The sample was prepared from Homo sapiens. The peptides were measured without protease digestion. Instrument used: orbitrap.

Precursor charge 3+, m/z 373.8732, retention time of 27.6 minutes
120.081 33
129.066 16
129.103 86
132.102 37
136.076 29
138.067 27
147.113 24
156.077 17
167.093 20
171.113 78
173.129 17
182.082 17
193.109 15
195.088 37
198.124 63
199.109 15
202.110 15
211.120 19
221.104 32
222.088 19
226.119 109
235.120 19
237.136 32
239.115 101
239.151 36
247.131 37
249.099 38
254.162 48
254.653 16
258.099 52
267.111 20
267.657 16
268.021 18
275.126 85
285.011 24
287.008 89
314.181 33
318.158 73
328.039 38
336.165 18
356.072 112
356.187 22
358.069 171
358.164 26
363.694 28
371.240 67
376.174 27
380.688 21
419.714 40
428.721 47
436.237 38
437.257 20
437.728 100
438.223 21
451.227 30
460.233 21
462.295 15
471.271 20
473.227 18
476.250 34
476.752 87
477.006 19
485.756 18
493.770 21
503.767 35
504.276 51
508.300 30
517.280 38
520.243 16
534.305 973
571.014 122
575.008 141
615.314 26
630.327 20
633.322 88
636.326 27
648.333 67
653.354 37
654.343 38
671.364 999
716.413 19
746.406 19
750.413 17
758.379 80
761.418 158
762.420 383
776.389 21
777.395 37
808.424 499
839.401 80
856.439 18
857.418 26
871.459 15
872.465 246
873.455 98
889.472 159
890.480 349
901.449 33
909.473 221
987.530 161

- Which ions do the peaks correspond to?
  y1+ at 182.082, y3+ at 437.257, y4+ at 534.305, y4++ at 267.657, y5+ at 671.364, y6+ at 808.424, y7+ at 909.473, y8++ at 503.767, y4-NH3+ at 517.280, y5-NH3+ at 654.343, internal THH-H2O at 358.164, internal THH at 376.174, internal PTHH at 473.227, imm. Y at 136.076

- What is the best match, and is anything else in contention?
  IPTHHPRVY [99%]